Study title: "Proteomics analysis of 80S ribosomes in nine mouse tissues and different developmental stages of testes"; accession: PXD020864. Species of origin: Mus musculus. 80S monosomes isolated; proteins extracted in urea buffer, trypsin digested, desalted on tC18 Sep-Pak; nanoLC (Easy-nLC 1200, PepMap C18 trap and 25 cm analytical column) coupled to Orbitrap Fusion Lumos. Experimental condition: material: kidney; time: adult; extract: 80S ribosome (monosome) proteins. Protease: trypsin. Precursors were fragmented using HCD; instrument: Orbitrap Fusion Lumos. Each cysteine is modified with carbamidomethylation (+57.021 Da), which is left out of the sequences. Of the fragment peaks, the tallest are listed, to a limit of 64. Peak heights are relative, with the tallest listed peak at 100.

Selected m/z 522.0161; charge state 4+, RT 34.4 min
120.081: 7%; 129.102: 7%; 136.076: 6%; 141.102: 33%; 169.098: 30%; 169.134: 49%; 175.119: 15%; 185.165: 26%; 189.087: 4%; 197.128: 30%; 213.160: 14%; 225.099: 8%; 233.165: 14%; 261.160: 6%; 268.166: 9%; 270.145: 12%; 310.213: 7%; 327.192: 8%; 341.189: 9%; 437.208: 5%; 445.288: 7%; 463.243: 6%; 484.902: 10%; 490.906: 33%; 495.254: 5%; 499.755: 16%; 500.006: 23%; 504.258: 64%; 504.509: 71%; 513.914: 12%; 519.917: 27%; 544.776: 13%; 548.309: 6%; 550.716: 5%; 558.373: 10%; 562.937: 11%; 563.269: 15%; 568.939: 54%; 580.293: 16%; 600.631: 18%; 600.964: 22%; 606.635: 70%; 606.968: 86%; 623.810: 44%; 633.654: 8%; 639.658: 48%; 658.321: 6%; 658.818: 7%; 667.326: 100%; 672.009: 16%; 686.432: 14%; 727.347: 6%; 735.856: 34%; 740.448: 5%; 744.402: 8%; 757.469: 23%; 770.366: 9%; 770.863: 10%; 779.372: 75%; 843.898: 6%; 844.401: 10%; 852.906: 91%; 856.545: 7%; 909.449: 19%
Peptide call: APVIFSHSSAYSLCPHRR (very strong, 99%)
Modified residues: only the fixed ones; Formula: C92H141N29O25S; Precursor mass error: -1.0 ppm; Bonds covered: 12 of 17; Source protein: Dipeptidase 1 (Dpep1, P31428); Neutral mass: 2084.035 Da
Ion assignments: y1 175.119 | y7²⁺ 463.243 | y8²⁺ 544.776 | y9²⁺ 580.293 | y10²⁺ 623.810 | y11²⁺ 667.326 | y12²⁺ 735.856 | y12³⁺ 490.906 | y13²⁺ 779.372 | y13³⁺ 519.917 | y14²⁺ 852.906 | y14³⁺ 568.939 | y15²⁺ 909.449 | y15³⁺ 606.635 | y16³⁺ 639.658 | y17³⁺ 672.009 | y17⁴⁺ 504.258 | b2 169.098 | b3 268.166 | y4-NH3 548.309 | y11-H2O²⁺ 658.321 | y11-NH3²⁺ 658.818 | y12-NH3²⁺ 727.347 | y13-H2O²⁺ 770.366 | y13-NH3²⁺ 770.863 | y14-H2O²⁺ 843.898 | a2 141.102 | internal PV-CO 169.134 | internal VI-CO 185.165 | internal PV 197.128 | internal VI 213.160 | internal SH 225.099 | internal IF-CO 233.165 | internal IF 261.160 | internal PVI 310.213 | imm. F 120.081 | imm. Y 136.076 | y17⁴⁺+i 504.509 | y15³⁺+i 606.968 | y14-H2O²⁺+i 844.401